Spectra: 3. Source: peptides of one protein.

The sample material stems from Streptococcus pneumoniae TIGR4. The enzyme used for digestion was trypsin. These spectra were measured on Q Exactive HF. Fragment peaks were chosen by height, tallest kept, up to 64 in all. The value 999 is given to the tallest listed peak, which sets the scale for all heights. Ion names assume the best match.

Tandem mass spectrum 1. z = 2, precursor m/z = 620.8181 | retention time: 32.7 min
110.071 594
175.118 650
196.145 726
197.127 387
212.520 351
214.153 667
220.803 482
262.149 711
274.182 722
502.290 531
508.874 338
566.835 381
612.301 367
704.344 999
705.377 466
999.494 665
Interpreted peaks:
immonium H 110.071
y1 175.118
a2 214.153
y2 274.182
y4 502.290
precursor-NH3^2 612.301
y6 704.344
Candidate: QISAHSDVEVR - 99%

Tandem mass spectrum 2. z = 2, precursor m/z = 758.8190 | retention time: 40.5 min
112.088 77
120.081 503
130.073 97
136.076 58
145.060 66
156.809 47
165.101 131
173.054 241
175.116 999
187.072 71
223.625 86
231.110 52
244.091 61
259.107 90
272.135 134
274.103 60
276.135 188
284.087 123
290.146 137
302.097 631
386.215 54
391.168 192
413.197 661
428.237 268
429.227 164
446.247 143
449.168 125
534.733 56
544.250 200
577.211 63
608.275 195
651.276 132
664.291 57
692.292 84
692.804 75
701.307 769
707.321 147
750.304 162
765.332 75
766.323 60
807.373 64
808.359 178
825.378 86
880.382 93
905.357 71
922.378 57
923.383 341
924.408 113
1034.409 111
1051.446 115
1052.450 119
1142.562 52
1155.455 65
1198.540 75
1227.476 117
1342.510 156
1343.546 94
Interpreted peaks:
immonium F 120.081
immonium Y 136.076
a2 145.060
b2 173.054
y1 175.116
internal GE 187.072
internal QD 244.091
y2-H2O 272.135
a3 274.103
internal FQ 276.135
b3-H2O 284.087
y2 290.146
b3 302.097
y6^2 413.197
y3-H2O 428.237
y3-NH3 429.227
y3 446.247
b4 449.168
y8^2 534.733
y4-NH3 544.250
y9^2 608.275
y10-NH3^2 664.291
y11-H2O^2 692.292
y11-NH3^2 692.804
y11^2 701.307
y5-NH3 707.321
precursor-NH3^2 750.304
y6-H2O 807.373
y6-NH3 808.359
y6 825.378
y7-NH3 923.383
y8-NH3 1051.446
y8-NH3+i 1052.450
b10 1227.476
b11 1342.510
Candidate: DGEFQDTYDRDR - 99%

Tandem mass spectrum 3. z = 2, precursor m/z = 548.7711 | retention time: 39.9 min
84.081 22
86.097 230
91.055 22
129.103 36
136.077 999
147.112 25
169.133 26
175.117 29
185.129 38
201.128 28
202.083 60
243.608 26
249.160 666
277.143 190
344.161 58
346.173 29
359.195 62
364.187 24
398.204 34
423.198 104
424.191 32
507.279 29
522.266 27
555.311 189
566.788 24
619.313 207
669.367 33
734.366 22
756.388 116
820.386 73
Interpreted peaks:
immonium K-NH3 84.081
immonium L/I 86.097
y1-H2O 129.103
immonium Y 136.077
y1 147.112
internal SN 202.083
a2 249.160
b3-H2O 346.173
y3-CH4SO 359.195
b3 364.187
internal SNPV 398.204
y3 423.198
y4 522.266
y5-CH4SO 555.311
y5 619.313
y7-CH4SO 756.388
y7 820.386
Candidate: YLSNPVM[Oxidation]EK - 99%

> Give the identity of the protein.
DEAD-box ATP-dependent RNA helicase CshB (cshB, A0A0H2UPE7).

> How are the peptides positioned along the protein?
QISAHSDVEVR (91-101), YLSNPVMEK (198-206), DGEFQDTYDRDR (371-382).

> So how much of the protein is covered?
They cover 32 of 447 residues (7%).